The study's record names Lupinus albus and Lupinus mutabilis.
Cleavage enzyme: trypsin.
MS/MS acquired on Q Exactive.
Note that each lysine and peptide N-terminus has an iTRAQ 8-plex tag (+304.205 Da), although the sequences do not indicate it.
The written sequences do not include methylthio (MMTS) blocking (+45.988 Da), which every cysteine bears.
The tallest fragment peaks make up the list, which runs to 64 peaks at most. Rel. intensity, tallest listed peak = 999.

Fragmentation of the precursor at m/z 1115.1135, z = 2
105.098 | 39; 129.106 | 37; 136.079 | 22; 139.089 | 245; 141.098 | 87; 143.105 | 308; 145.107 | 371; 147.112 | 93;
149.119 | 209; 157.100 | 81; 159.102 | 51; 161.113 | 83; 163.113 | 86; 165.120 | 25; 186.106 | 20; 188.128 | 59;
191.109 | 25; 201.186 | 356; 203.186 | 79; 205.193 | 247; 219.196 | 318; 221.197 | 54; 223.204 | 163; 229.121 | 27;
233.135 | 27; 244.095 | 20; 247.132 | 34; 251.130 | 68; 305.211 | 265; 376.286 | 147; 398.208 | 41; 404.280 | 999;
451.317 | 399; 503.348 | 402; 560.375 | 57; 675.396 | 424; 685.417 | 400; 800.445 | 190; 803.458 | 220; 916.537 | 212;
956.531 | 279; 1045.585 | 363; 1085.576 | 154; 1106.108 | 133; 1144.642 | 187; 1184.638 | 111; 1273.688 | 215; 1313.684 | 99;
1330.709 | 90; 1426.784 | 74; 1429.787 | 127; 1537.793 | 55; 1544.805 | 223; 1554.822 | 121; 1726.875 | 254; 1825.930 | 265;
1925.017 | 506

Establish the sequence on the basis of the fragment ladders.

The 2+ precursor ion, m/z 1115.1135, has neutral mass 2228.212 Da.

The y-ion series, read from the C-terminus, with a start of 19.018 (water plus a proton):
y1 451.317: +432.299 = K(+304.21)
y3 685.417: +234.100 = a gap that could be A + Y, or F + S, or H + P
y4 800.445: +115.028 = D
y 956.531: +156.086 = a gap that could be R, or G + V
y 1085.576: +129.045 = E
y 1184.638: +99.062 = V
y 1313.684: +129.046 = E
y 1426.784: +113.100 = L/I
y 1726.875: +300.091 = a stretch that the mass alone does not identify
y 1825.930: +99.055 = V
What remains between the final y ion and the whole peptide (MH+)? 403.29 = V with the terminal +304.21

The b-ion series, read from the N-terminus, with a start of 1.007 (one proton):
b1 404.280: +403.273 = V with the terminal +304.21
b2 503.348: +99.068 = V
b3 560.375: +57.027 = G
b4 675.396: +115.021 = D
b5 803.458: +128.062 = Q
b6 916.537: +113.079 = L/I
b7 1045.585: +129.048 = E
b8 1144.642: +99.057 = V
b9 1273.688: +129.046 = E
b10 1330.709: +57.021 = G
b11 1429.787: +99.078 = V
b12 1544.805: +115.018 = D
The whole peptide (MH+ - H2O) lies 666.40 above the last b ion, matching a stretch that the mass alone does not identify

From these steps alone: VVGDQLEVEGVD[234.100]K. L = Leu or Ile.

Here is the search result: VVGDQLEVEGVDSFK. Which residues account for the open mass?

Gap 234.100 -> SF (234.100)
Peptide mass: 2228.215 Da (calculated).

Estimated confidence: secure
Peak identities: 305.211 (cleaved tag), 376.286 (a1), 404.280 (b1), 451.317 (y1), 503.348 (b2), 560.375 (b3), 675.396 (b4), 685.417 (y3), 800.445 (y4), 803.458 (b5), 916.537 (b6), 956.531 (y6), 1045.585 (b7), 1085.576 (y7), 1106.108 (prec-H2O^2), 1144.642 (b8), 1184.638 (y8), 1273.688 (b9), 1313.684 (y9), 1330.709 (b10), 1426.784 (y10), 1429.787 (b11), 1537.793 (y11-NH3), 1544.805 (b12), 1554.822 (y11), 1726.875 (y13), 1825.930 (y14)